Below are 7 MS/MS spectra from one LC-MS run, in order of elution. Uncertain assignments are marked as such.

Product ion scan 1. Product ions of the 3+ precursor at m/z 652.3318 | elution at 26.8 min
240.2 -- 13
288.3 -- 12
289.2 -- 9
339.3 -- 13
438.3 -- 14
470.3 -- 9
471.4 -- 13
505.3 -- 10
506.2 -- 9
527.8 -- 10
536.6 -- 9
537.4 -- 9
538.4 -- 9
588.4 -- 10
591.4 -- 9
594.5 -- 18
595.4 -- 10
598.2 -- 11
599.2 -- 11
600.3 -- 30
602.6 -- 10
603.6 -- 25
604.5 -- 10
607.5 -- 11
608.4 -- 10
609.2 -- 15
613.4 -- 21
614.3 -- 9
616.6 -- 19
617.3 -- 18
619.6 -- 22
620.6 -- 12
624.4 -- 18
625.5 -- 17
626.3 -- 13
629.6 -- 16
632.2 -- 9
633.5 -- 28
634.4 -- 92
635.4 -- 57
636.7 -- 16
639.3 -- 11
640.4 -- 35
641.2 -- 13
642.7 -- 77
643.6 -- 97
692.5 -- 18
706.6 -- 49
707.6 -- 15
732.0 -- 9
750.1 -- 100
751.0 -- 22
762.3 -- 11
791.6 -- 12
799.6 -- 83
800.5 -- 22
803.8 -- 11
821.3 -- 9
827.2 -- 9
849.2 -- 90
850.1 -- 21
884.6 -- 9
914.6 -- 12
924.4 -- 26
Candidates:
- EKVVSPDEAEKEPPSGQK at M+1: 0.90
Monoisotopic mass: 1952.9691 Da | Organism: Magallana gigas | Precursor neutral mass: 1953.974 Da (M+1 peak)
Ion assignments:
240.2 -- 13 <?>
288.3 -- 12 <?>
289.2 -- 9 <?>
339.3 -- 13 <?>
438.3 -- 14 <b4-H2O>
470.3 -- 9 <?>
471.4 -- 13 <?>
505.3 -- 10 <?>
506.2 -- 9 <?>
527.8 -- 10 <?>
536.6 -- 9 <?>
537.4 -- 9 <?>
538.4 -- 9 <?>
588.4 -- 10 <?>
591.4 -- 9 <?>
594.5 -- 18 <?>
595.4 -- 10 <?>
598.2 -- 11 <?>
599.2 -- 11 <?>
600.3 -- 30 <y11^2>
602.6 -- 10 <?>
603.6 -- 25 <?>
604.5 -- 10 <?>
607.5 -- 11 <?>
608.4 -- 10 <?>
609.2 -- 15 <?>
613.4 -- 21 <y6>
614.3 -- 9 <y6 iso1>
616.6 -- 19 <?>
617.3 -- 18 <?>
619.6 -- 22 <?>
620.6 -- 12 <?>
624.4 -- 18 <?>
625.5 -- 17 <?>
626.3 -- 13 <?>
629.6 -- 16 <?>
632.2 -- 9 <?>
633.5 -- 28 <?>
634.4 -- 92 <?>
635.4 -- 57 <?>
636.7 -- 16 <?>
639.3 -- 11 <?>
640.4 -- 35 <b6>
641.2 -- 13 <?>
642.7 -- 77 <?>
643.6 -- 97 <?>
692.5 -- 18 <?>
706.6 -- 49 <y13^2>
707.6 -- 15 <?>
732.0 -- 9 <?>
750.1 -- 100 <y14^2>
751.0 -- 22 <?>
762.3 -- 11 <?>
791.6 -- 12 <?>
799.6 -- 83 <y15^2>
800.5 -- 22 <?>
803.8 -- 11 <?>
821.3 -- 9 <?>
827.2 -- 9 <?>
849.2 -- 90 <y16^2>
850.1 -- 21 <?>
884.6 -- 9 <?>
914.6 -- 12 <?>
924.4 -- 26 <?>

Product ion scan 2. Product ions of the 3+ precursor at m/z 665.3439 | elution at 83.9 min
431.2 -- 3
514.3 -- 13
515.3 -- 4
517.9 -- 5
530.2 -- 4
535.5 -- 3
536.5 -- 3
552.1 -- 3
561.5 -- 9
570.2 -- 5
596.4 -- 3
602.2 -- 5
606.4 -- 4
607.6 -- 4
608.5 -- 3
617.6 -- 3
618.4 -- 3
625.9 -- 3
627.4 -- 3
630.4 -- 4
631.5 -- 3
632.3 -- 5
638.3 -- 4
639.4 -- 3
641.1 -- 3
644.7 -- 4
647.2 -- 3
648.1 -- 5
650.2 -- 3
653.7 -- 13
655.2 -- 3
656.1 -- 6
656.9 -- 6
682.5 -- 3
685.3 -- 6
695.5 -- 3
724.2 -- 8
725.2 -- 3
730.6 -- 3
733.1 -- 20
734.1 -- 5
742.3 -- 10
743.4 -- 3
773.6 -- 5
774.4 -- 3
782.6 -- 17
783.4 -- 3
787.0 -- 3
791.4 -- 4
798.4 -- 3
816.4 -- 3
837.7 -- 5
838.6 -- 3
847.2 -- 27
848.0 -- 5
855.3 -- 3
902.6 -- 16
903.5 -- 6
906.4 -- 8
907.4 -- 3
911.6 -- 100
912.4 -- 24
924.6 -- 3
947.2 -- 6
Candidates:
- TAEEVETLSKN[Deamidated]GQALFQK: 0.90
Monoisotopic mass: 1993.0004 Da | Precursor neutral mass: 1993.010 Da
Ion assignments:
431.2 -- 3 <b4>
514.3 -- 13 <?>
515.3 -- 4 <?>
517.9 -- 5 <?>
530.2 -- 4 <b5>
535.5 -- 3 <?>
536.5 -- 3 <?>
552.1 -- 3 <?>
561.5 -- 9 <y10^2>
570.2 -- 5 <?>
596.4 -- 3 <?>
602.2 -- 5 <?>
606.4 -- 4 <y5>
607.6 -- 4 <?>
608.5 -- 3 <?>
617.6 -- 3 <?>
618.4 -- 3 <?>
625.9 -- 3 <?>
627.4 -- 3 <?>
630.4 -- 4 <?>
631.5 -- 3 <?>
632.3 -- 5 <?>
638.3 -- 4 <?>
639.4 -- 3 <?>
641.1 -- 3 <?>
644.7 -- 4 <?>
647.2 -- 3 <?>
648.1 -- 5 <?>
650.2 -- 3 <?>
653.7 -- 13 <?>
655.2 -- 3 <?>
656.1 -- 6 <?>
656.9 -- 6 <?>
682.5 -- 3 <?>
685.3 -- 6 <?>
695.5 -- 3 <?>
724.2 -- 8 <?>
725.2 -- 3 <?>
730.6 -- 3 <?>
733.1 -- 20 <y13^2>
734.1 -- 5 <?>
742.3 -- 10 <b7-H2O>
743.4 -- 3 <b7-H2O iso1>
773.6 -- 5 <?>
774.4 -- 3 <?>
782.6 -- 17 <y14^2>
783.4 -- 3 <?>
787.0 -- 3 <?>
791.4 -- 4 <y7>
798.4 -- 3 <?>
816.4 -- 3 <?>
837.7 -- 5 <?>
838.6 -- 3 <?>
847.2 -- 27 <y15^2>
848.0 -- 5 <?>
855.3 -- 3 <?>
902.6 -- 16 <y16-H2O^2>
903.5 -- 6 <?>
906.4 -- 8 <y8>
907.4 -- 3 <y8 iso1>
911.6 -- 100 <y16^2>
912.4 -- 24 <?>
924.6 -- 3 <?>
947.2 -- 6 <?>

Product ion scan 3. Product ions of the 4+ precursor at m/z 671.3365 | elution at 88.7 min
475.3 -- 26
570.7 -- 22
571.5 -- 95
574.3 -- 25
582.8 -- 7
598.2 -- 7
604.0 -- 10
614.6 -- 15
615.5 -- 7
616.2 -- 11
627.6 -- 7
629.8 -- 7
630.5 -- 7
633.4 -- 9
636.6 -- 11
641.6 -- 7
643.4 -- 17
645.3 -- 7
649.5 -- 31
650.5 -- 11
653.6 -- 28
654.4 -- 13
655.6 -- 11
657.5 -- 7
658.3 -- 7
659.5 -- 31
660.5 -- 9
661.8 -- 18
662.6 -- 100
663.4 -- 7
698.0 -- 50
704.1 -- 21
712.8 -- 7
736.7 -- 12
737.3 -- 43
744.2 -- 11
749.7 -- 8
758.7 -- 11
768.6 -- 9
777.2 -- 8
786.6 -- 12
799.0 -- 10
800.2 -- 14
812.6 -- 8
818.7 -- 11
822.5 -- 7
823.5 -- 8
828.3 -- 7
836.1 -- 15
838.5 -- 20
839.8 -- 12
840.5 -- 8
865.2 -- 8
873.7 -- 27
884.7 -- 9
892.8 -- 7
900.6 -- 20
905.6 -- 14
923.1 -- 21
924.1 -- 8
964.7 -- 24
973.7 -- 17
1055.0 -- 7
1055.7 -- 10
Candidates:
- KDTC[Carbamidomethyl]EIAIQAQPDKFVTYVN[Deamidated]GQR: 0.75
- none of these: 0.25
Precursor neutral mass: 2681.317 Da
Ion assignments:
475.3 -- 26 <y4>
570.7 -- 22 <?>
571.5 -- 95 <?>
574.3 -- 25 <y5>
582.8 -- 7 <?>
598.2 -- 7 <?>
604.0 -- 10 <?>
614.6 -- 15 <?>
615.5 -- 7 <?>
616.2 -- 11 <?>
627.6 -- 7 <?>
629.8 -- 7 <b11^2>
630.5 -- 7 <?>
633.4 -- 9 <?>
636.6 -- 11 <?>
641.6 -- 7 <?>
643.4 -- 17 <?>
645.3 -- 7 <?>
649.5 -- 31 <b17^3>
650.5 -- 11 <?>
653.6 -- 28 <?>
654.4 -- 13 <?>
655.6 -- 11 <?>
657.5 -- 7 <?>
658.3 -- 7 <?>
659.5 -- 31 <?>
660.5 -- 9 <?>
661.8 -- 18 <?>
662.6 -- 100 <?>
663.4 -- 7 <?>
698.0 -- 50 <?>
704.1 -- 21 <?>
712.8 -- 7 <y12^2>
736.7 -- 12 <?>
737.3 -- 43 <y6>
744.2 -- 11 <?>
749.7 -- 8 <?>
758.7 -- 11 <?>
768.6 -- 9 <?>
777.2 -- 8 <y13^2>
786.6 -- 12 <?>
799.0 -- 10 <?>
800.2 -- 14 <b14^2>
812.6 -- 8 <y14^2>
818.7 -- 11 <?>
822.5 -- 7 <?>
823.5 -- 8 <?>
828.3 -- 7 <?>
836.1 -- 15 <?>
838.5 -- 20 <y7>
839.8 -- 12 <?>
840.5 -- 8 <?>
865.2 -- 8 <?>
873.7 -- 27 <b15^2>
884.7 -- 9 <?>
892.8 -- 7 <?>
900.6 -- 20 <?>
905.6 -- 14 <?>
923.1 -- 21 <b16^2>
924.1 -- 8 <?>
964.7 -- 24 <?>
973.7 -- 17 <b17^2>
1055.0 -- 7 <b18^2>
1055.7 -- 10 <?>

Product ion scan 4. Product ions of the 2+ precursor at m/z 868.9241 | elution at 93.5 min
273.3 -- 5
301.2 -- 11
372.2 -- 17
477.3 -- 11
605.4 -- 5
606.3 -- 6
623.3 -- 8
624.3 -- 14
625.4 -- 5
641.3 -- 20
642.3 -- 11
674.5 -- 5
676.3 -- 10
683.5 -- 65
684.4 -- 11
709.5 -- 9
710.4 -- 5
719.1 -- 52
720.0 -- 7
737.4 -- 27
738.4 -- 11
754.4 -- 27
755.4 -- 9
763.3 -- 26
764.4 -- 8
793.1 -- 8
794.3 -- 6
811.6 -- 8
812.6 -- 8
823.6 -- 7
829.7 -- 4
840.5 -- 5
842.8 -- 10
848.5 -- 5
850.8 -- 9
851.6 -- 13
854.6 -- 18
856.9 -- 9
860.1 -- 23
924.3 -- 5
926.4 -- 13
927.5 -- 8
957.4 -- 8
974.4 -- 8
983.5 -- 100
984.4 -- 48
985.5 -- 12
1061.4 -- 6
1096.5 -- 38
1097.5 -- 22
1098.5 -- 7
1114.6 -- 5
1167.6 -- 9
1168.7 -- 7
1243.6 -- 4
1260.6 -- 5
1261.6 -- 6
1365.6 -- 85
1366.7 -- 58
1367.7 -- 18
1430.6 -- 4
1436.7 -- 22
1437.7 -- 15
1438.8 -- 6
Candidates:
- [Carbamidomethyl]-GWAPTAIGYSAQGLC[Carbamidomethyl]K: 0.45
- none of these: 0.55
Precursor neutral mass: 1735.834 Da
Ion assignments:
273.3 -- 5 <?>
301.2 -- 11 <b2>
372.2 -- 17 <b3>
477.3 -- 11 <y4>
605.4 -- 5 <y5>
606.3 -- 6 <?>
623.3 -- 8 <b6-H2O>
624.3 -- 14 <?>
625.4 -- 5 <?>
641.3 -- 20 <b6>
642.3 -- 11 <b6 iso1>
674.5 -- 5 <?>
676.3 -- 10 <y6>
683.5 -- 65 <y13^2>
684.4 -- 11 <?>
709.5 -- 9 <?>
710.4 -- 5 <?>
719.1 -- 52 <y14^2>
720.0 -- 7 <?>
737.4 -- 27 <b7-NH3>
738.4 -- 11 <b7-NH3 iso1>
754.4 -- 27 <b7>
755.4 -- 9 <b7 iso1>
763.3 -- 26 <y7>
764.4 -- 8 <y7 iso1>
793.1 -- 8 <?>
794.3 -- 6 <?>
811.6 -- 8 <?>
812.6 -- 8 <?>
823.6 -- 7 <?>
829.7 -- 4 <?>
840.5 -- 5 <?>
842.8 -- 10 <?>
848.5 -- 5 <?>
850.8 -- 9 <?>
851.6 -- 13 <?>
854.6 -- 18 <?>
856.9 -- 9 <?>
860.1 -- 23 <p-H2O^2>
924.3 -- 5 <?>
926.4 -- 13 <y8>
927.5 -- 8 <y8 iso1>
957.4 -- 8 <b9-NH3>
974.4 -- 8 <b9>
983.5 -- 100 <y9>
984.4 -- 48 <y9 iso1>
985.5 -- 12 <?>
1061.4 -- 6 <b10>
1096.5 -- 38 <y10>
1097.5 -- 22 <y10 iso1>
1098.5 -- 7 <?>
1114.6 -- 5 <b11-H2O>
1167.6 -- 9 <y11>
1168.7 -- 7 <y11 iso1>
1243.6 -- 4 <b12-NH3>
1260.6 -- 5 <b12>
1261.6 -- 6 <?>
1365.6 -- 85 <y13>
1366.7 -- 58 <y13 iso1>
1367.7 -- 18 <?>
1430.6 -- 4 <b14>
1436.7 -- 22 <y14>
1437.7 -- 15 <y14 iso1>
1438.8 -- 6 <?>

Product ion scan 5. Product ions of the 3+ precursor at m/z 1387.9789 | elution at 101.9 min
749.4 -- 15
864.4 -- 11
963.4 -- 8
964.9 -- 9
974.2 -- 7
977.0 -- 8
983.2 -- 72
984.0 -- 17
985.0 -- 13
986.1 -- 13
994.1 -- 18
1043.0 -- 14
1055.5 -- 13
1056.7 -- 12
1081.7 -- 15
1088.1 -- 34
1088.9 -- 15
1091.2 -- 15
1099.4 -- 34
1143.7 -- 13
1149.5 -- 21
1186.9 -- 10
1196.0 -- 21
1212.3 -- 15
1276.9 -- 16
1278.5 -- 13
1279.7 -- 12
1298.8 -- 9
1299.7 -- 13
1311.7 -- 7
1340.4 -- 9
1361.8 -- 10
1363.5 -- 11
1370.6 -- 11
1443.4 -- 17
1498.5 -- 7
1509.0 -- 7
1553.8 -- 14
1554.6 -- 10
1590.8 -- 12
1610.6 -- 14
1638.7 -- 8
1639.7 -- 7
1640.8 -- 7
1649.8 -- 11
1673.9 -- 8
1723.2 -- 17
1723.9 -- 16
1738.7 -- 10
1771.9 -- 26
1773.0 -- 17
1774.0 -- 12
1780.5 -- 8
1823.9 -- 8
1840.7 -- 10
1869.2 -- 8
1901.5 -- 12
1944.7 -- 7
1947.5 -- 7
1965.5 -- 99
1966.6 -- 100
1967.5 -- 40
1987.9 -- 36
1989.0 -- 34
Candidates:
- FKTPEN[Deamidated]PAGLGGEVSSTVSQPIPEESEDEGEVDETGVESK: 0.40
- FKTPENPAGLGGEVSSTVSQPIPEESEDEGEVDETGVESK at M+1: 0.30
- FKTPENPAGLGGEVSSTVSQ[Deamidated]PIPEESEDEGEVDETGVESK: 0.05
- none of these: 0.25
Precursor neutral mass: 4160.915 Da
Ion assignments for the leading candidate:
749.4 -- 15 <y7>
864.4 -- 11 <y8>
963.4 -- 8 <y9>
964.9 -- 9 <?>
974.2 -- 7 <?>
977.0 -- 8 <?>
983.2 -- 72 <y18^2>
984.0 -- 17 <?>
985.0 -- 13 <?>
986.1 -- 13 <?>
994.1 -- 18 <?>
1043.0 -- 14 <b21^2>
1055.5 -- 13 <?>
1056.7 -- 12 <b10>
1081.7 -- 15 <?>
1088.1 -- 34 <y20^2>
1088.9 -- 15 <?>
1091.2 -- 15 <?>
1099.4 -- 34 <b22^2>
1143.7 -- 13 <?>
1149.5 -- 21 <y11>
1186.9 -- 10 <?>
1196.0 -- 21 <y22^2>
1212.3 -- 15 <?>
1276.9 -- 16 <?>
1278.5 -- 13 <y12>
1279.7 -- 12 <y12 iso1>
1298.8 -- 9 <?>
1299.7 -- 13 <b13>
1311.7 -- 7 <b26-H2O^2>
1340.4 -- 9 <?>
1361.8 -- 10 <?>
1363.5 -- 11 <?>
1370.6 -- 11 <?>
1443.4 -- 17 <?>
1498.5 -- 7 <b29-H2O^2>
1509.0 -- 7 <?>
1553.8 -- 14 <y30^2>
1554.6 -- 10 <?>
1590.8 -- 12 <?>
1610.6 -- 14 <y31^2>
1638.7 -- 8 <y32^2>
1639.7 -- 7 <?>
1640.8 -- 7 <?>
1649.8 -- 11 <b32^2>
1673.9 -- 8 <b17>
1723.2 -- 17 <y34^2>
1723.9 -- 16 <?>
1738.7 -- 10 <y16>
1771.9 -- 26 <?>
1773.0 -- 17 <?>
1774.0 -- 12 <?>
1780.5 -- 8 <y35^2>
1823.9 -- 8 <?>
1840.7 -- 10 <?>
1869.2 -- 8 <?>
1901.5 -- 12 <?>
1944.7 -- 7 <?>
1947.5 -- 7 <?>
1965.5 -- 99 <?>
1966.6 -- 100 <?>
1967.5 -- 40 <?>
1987.9 -- 36 <b20>
1989.0 -- 34 <b20 iso1>

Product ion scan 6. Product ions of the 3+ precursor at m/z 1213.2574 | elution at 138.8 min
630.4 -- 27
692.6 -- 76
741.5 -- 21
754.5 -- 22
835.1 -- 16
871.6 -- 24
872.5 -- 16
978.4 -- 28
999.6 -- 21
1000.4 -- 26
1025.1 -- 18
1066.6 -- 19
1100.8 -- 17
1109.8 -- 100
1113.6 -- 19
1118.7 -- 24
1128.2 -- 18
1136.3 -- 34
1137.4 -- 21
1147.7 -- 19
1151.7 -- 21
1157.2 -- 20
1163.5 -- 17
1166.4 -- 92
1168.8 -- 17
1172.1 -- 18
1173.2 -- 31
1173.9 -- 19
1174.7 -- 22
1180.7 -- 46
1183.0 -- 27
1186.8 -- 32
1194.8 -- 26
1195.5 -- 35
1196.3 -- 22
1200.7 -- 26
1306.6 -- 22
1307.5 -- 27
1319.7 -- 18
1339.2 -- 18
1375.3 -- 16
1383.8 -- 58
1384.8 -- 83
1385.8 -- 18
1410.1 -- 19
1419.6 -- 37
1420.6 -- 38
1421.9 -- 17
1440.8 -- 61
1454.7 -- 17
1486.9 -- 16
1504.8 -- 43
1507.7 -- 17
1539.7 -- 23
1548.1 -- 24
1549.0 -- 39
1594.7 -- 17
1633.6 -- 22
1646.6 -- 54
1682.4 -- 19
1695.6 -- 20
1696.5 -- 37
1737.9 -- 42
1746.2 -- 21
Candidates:
- LFELDSDSAGGDVLSSSQMQDAPSSLQ[Deamidated]LQSPVVTK: 0.40
- LFELDSDSAGGDVLSSSQMQDAPSSLQLQ[Deamidated]SPVVTK: 0.20
- LFELDSDSAGGDVLSSSQ[Deamidated]MQDAPSSLQLQSPVVTK: 0.10
- LFELDSDSAGGDVLSSSQMQ[Deamidated]DAPSSLQLQSPVVTK: 0.10
- none of these: 0.20
The site of the modification is ambiguous.
Precursor neutral mass: 3636.750 Da
Ion assignments for the leading candidate:
630.4 -- 27 <y6>
692.6 -- 76 <?>
741.5 -- 21 <?>
754.5 -- 22 <?>
835.1 -- 16 <?>
871.6 -- 24 <y8>
872.5 -- 16 <y8 iso1>
978.4 -- 28 <b9>
999.6 -- 21 <?>
1000.4 -- 26 <y9>
1025.1 -- 18 <?>
1066.6 -- 19 <y20^2>
1100.8 -- 17 <?>
1109.8 -- 100 <y21^2>
1113.6 -- 19 <y10>
1118.7 -- 24 <b22-H2O^2>
1128.2 -- 18 <?>
1136.3 -- 34 <?>
1137.4 -- 21 <?>
1147.7 -- 19 <?>
1151.7 -- 21 <?>
1157.2 -- 20 <?>
1163.5 -- 17 <?>
1166.4 -- 92 <y22^2>
1168.8 -- 17 <?>
1172.1 -- 18 <?>
1173.2 -- 31 <?>
1173.9 -- 19 <?>
1174.7 -- 22 <?>
1180.7 -- 46 <?>
1183.0 -- 27 <?>
1186.8 -- 32 <?>
1194.8 -- 26 <?>
1195.5 -- 35 <?>
1196.3 -- 22 <?>
1200.7 -- 26 <y11>
1306.6 -- 22 <b13>
1307.5 -- 27 <?>
1319.7 -- 18 <b26^2>
1339.2 -- 18 <?>
1375.3 -- 16 <b27-H2O^2>
1383.8 -- 58 <?>
1384.8 -- 83 <y13>
1385.8 -- 18 <y13 iso1>
1410.1 -- 19 <y28^2>
1419.6 -- 37 <b14>
1420.6 -- 38 <b14 iso1>
1421.9 -- 17 <?>
1440.8 -- 61 <b28^2>
1454.7 -- 17 <?>
1486.9 -- 16 <?>
1504.8 -- 43 <b29^2>
1507.7 -- 17 <?>
1539.7 -- 23 <?>
1548.1 -- 24 <b30^2>
1549.0 -- 39 <?>
1594.7 -- 17 <?>
1633.6 -- 22 <?>
1646.6 -- 54 <b32^2>
1682.4 -- 19 <?>
1695.6 -- 20 <?>
1696.5 -- 37 <?>
1737.9 -- 42 <?>
1746.2 -- 21 <?>

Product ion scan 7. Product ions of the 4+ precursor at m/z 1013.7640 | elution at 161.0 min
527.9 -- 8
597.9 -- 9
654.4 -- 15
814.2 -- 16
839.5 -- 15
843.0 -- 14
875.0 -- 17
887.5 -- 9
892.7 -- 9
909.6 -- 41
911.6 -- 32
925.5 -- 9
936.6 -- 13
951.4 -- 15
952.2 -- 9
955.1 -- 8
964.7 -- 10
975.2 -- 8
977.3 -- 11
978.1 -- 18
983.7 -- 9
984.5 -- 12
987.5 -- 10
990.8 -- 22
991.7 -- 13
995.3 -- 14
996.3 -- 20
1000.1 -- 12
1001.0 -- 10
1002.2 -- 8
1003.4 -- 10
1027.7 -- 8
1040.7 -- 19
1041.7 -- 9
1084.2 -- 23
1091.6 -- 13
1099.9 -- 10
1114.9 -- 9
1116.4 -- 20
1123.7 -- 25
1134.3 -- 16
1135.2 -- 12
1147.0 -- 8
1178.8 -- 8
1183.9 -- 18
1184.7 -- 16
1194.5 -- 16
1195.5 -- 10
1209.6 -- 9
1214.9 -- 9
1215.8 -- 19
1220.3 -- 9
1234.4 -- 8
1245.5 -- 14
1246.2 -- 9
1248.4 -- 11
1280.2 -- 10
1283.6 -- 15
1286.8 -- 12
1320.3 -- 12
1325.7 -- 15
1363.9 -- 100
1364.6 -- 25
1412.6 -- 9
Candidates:
- IPTNLTDVEAASLPYVVSTVMTALC[Carbamidomethyl]DVGELKENNTASK at M+1: 0.90
Monoisotopic mass: 4050.0177 Da | Precursor neutral mass: 4051.027 Da (M+1 peak)
Ion assignments:
527.9 -- 8 <?>
597.9 -- 9 <?>
654.4 -- 15 <?>
814.2 -- 16 <?>
839.5 -- 15 <y15^2>
843.0 -- 14 <?>
875.0 -- 17 <y16^2>
887.5 -- 9 <?>
892.7 -- 9 <?>
909.6 -- 41 <y25^3>
911.6 -- 32 <?>
925.5 -- 9 <?>
936.6 -- 13 <?>
951.4 -- 15 <?>
952.2 -- 9 <?>
955.1 -- 8 <?>
964.7 -- 10 <?>
975.2 -- 8 <?>
977.3 -- 11 <?>
978.1 -- 18 <?>
983.7 -- 9 <b9>
984.5 -- 12 <?>
987.5 -- 10 <y9-NH3>
990.8 -- 22 <?>
991.7 -- 13 <?>
995.3 -- 14 <?>
996.3 -- 20 <?>
1000.1 -- 12 <?>
1001.0 -- 10 <?>
1002.2 -- 8 <?>
1003.4 -- 10 <?>
1027.7 -- 8 <?>
1040.7 -- 19 <y19^2>
1041.7 -- 9 <?>
1084.2 -- 23 <?>
1091.6 -- 13 <?>
1099.9 -- 10 <?>
1114.9 -- 9 <?>
1116.4 -- 20 <?>
1123.7 -- 25 <?>
1134.3 -- 16 <?>
1135.2 -- 12 <?>
1147.0 -- 8 <?>
1178.8 -- 8 <?>
1183.9 -- 18 <?>
1184.7 -- 16 <?>
1194.5 -- 16 <?>
1195.5 -- 10 <?>
1209.6 -- 9 <?>
1214.9 -- 9 <?>
1215.8 -- 19 <?>
1220.3 -- 9 <?>
1234.4 -- 8 <?>
1245.5 -- 14 <?>
1246.2 -- 9 <?>
1248.4 -- 11 <?>
1280.2 -- 10 <?>
1283.6 -- 15 <?>
1286.8 -- 12 <?>
1320.3 -- 12 <?>
1325.7 -- 15 <b13>
1363.9 -- 100 <y25^2>
1364.6 -- 25 <?>
1412.6 -- 9 <?>

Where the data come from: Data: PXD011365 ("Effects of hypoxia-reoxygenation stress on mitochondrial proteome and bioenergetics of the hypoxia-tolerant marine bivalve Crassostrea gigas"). Sample organism: Magallana gigas. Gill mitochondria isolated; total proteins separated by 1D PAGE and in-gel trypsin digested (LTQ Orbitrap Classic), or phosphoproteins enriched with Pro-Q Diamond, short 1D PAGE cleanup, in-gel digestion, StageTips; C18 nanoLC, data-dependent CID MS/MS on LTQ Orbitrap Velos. Protease for the digest: trypsin. Method used for fragmentation: CID. Fragment m/z values are accurate only to about 0.5.